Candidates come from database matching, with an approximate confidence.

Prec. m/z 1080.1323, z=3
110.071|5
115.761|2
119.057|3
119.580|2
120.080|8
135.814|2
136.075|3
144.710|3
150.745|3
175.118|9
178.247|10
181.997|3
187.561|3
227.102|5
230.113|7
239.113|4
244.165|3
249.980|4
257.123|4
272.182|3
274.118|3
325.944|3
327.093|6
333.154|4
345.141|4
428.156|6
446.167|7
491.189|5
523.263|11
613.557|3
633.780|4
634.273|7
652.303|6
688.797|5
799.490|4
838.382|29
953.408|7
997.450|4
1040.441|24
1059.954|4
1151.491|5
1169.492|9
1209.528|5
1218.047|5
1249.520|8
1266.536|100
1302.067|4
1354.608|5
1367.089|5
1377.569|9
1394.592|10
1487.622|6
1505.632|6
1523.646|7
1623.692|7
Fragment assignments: -
Best hit: not identified
Neutral mass: 3237.375 Da

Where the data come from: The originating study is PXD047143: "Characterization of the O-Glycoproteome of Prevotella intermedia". organism=Prevotella intermedia ATCC 25611 = DSM 20706. Sample details: strain: ATCC 25611. Proteolysis was carried out with trypsin. Acquisition instrument: Orbitrap Fusion Lumos.